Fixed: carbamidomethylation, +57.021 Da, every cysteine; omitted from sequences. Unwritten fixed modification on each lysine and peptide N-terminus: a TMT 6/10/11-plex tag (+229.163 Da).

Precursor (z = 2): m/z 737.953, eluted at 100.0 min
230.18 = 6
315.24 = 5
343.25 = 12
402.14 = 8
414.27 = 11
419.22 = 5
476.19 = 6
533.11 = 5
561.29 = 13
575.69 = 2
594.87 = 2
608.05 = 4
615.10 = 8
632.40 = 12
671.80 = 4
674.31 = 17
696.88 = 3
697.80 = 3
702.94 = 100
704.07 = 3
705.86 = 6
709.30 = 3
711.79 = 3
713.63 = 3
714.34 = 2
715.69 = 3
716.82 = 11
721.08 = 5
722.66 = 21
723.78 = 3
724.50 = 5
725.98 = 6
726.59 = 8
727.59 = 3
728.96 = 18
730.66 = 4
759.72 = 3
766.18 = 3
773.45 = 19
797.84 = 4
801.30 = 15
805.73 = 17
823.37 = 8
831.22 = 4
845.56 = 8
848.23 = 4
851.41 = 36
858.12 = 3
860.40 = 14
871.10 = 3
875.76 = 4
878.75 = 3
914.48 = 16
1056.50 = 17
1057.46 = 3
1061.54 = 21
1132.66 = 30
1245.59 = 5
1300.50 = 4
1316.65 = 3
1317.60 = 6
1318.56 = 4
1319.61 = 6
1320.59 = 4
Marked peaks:
419.22,y(3)
801.30,y(7)
914.48,y(8)
1061.54,y(9)
1132.66,y(10)
343.25,b(1)
414.27,b(2)
561.29,b(3)
674.31,b(4)
773.45,b(5)
860.40,b(6)
1056.50,b(8)
402.14,y(3)-NH3
315.24,a(1)
728.96,p-H2O++
1057.46,b(8) isotope
Top hit: LAFLVSPVPFR
Confidence: 99%
Modified residues: only the fixed ones
Calculated mass: 1473.8911 Da
Share of listed intensity explained: 37%
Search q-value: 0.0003
From protein: Sorbin and SH3 domain-containing protein 2 (Sorbs2, Q3UTJ2)
Location: 776-786
Taxon: Mus musculus
Precursor neutral mass: 1473.891 Da

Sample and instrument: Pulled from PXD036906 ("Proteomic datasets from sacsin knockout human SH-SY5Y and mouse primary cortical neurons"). Organism: Mus musculus. Digest: trypsin. Spectra were acquired by CID fragmentation. Expect fragment mass errors of up to 0.5 m/z.